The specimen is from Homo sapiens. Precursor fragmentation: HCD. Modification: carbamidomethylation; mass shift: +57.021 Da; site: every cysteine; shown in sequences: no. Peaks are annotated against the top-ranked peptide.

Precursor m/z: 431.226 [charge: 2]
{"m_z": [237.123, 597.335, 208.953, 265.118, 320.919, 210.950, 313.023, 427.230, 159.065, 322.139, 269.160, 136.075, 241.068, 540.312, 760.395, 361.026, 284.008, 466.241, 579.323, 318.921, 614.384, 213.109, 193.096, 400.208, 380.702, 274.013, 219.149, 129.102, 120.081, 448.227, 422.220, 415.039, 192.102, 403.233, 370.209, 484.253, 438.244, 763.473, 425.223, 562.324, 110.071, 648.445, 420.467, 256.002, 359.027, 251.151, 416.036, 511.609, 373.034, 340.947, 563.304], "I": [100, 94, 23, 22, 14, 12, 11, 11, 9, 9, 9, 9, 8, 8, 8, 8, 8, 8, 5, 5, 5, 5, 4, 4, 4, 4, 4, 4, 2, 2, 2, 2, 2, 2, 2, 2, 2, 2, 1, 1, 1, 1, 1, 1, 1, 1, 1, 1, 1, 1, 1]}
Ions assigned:
110.07  imm H
136.08  imm Y
237.12  a2+
251.15  y2-H2O+
265.12  b2+
269.16  y2+
322.14  b3+
370.21  y3+
380.70  y7++
422.22  parent-H2O++
427.23  y4+
540.31  y5+
579.32  y6-H2O+
597.34  y6+
760.40  y7+
Peptide matches: {"TYGLGTHL": "near certain"}
Modifications: none
Formula: C39H60N10O12
Calculated monoisotopic mass: 860.4392 Da
Share of listed intensity explained: 64%
Protein match: Leucine--tRNA ligase, cytoplasmic (LARS1, Q9P2J5)
Location: 576-583
Order not shown by the fragments: H7-L8